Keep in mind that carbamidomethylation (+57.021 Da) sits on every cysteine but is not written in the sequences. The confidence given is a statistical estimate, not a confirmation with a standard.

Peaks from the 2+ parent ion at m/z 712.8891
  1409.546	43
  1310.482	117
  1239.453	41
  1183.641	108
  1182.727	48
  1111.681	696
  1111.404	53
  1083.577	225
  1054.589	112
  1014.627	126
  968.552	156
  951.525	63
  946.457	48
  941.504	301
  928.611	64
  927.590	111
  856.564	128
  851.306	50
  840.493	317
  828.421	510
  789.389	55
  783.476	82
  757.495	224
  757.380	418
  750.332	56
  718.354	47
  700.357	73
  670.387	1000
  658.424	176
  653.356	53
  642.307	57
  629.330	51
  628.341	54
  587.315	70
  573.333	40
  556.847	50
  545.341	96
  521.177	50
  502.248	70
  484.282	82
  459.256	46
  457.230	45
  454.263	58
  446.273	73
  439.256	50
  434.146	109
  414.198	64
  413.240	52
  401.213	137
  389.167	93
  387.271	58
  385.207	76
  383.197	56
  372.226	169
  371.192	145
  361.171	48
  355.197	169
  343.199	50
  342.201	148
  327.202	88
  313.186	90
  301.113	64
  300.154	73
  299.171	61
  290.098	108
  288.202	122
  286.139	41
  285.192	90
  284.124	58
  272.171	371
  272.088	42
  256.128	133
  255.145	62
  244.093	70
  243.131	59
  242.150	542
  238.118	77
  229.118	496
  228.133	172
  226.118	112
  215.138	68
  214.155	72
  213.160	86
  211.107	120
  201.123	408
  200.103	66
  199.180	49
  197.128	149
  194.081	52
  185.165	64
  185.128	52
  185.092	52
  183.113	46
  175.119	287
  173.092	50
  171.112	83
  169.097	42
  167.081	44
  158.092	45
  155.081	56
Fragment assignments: 175.119 (y1 +R); 272.171 (y2 +P); 401.213 (y3 +E); 629.330 (y5 +LD); 700.357 (y6 +A); 757.380 (y7 +G); 828.421 (y8 +A); 941.504 (y9 +L); 1054.589 (y10 +L); 242.150 (b3 +AAV); 371.192 (b4 +E); 158.092 (y1-NH3); 255.145 (y2-NH3); 214.155 (a3); 343.199 (a4); 200.103 (int. AGA); 300.154 (int. AVE); 313.186 (int. LAGA); 413.240 (int. AVEL)
Best match: AAVELLAGALDEPR, probability 99%
Mods: none
Formula: C62H105N17O21
Precursor mass error: -2.4 ppm
Share of listed intensity explained: 27%
Cleavages seen: 10 of 13
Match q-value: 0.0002
Taxon: Ruegeria pomeroyi
Residues whose order the peaks leave open: A1-V3, L10-D11
Another precursor seems to contribute: DLLDQGIPGEVIR, charge 2, m/z 712.89; its peaks: 229.118 (b2); 288.202 (y2); 342.201 (b3); 387.271 (y3); 457.230 (b4); 573.333 (y5); 642.307 (b6); 670.387 (y6); 783.476 (y7); 840.493 (y8); 968.552 (y9); 1083.577 (y10)

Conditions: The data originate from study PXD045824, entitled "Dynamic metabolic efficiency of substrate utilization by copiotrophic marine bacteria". The study covers Alteromonas macleodii and Ruegeria pomeroyi DSS-3. Sample details: strain: DSS-3; material: cells; medium: acetate. Peptides were generated by digestion with trypsin. Data were collected on Orbitrap Fusion.